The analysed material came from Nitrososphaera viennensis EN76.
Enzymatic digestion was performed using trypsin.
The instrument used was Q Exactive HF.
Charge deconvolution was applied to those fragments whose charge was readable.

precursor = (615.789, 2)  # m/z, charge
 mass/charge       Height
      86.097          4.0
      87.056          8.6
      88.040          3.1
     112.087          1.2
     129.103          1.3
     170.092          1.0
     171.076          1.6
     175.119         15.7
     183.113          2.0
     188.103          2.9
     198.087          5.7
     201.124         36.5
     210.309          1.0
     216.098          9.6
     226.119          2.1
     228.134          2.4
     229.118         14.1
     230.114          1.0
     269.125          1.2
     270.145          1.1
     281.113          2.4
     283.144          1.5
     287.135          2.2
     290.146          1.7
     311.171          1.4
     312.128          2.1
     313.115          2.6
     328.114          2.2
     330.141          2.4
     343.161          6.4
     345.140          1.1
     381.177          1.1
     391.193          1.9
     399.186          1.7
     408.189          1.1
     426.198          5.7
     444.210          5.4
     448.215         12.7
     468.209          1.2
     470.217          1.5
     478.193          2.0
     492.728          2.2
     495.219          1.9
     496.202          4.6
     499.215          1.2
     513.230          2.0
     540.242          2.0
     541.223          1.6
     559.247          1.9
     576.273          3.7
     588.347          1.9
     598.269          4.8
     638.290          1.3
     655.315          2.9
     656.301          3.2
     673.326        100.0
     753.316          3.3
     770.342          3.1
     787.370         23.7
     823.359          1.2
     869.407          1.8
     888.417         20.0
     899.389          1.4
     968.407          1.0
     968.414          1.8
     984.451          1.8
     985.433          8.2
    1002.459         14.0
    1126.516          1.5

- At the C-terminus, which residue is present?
  Residue: arginine (R).

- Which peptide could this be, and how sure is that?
  DLNTNPQGTDR, firm, 99%

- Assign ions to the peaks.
  175.119,y1
290.146,y2
391.193,y3
448.215,y4
576.273,y5
673.326,y6
787.370,y7
888.417,y8
1002.459,y9
229.118,b2
343.161,b3
444.210,b4
559.247,y5-NH3
656.301,y6-NH3
770.342,y7-NH3
984.451,y9-H2O
985.433,y9-NH3
492.728,y9-H2O^2
426.198,b4-H2O
540.242,b5-H2O
541.223,b5-NH3
823.359,b8-NH3
88.040,a1
201.124,a2
188.103,NT-CO internal
198.087,NT-H2O internal
216.098,NT internal
226.119,PQ internal
228.134,LN internal
269.125,QGT-H2O internal
287.135,QGT internal
312.128,NTN-H2O internal
330.141,NTN internal
499.215,PQGTD internal
86.097,imm L/I
87.056,imm N
112.087,imm R-NH3

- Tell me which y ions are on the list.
  y1, y2, y3, y4, y5, y6, y7, y8 and y9.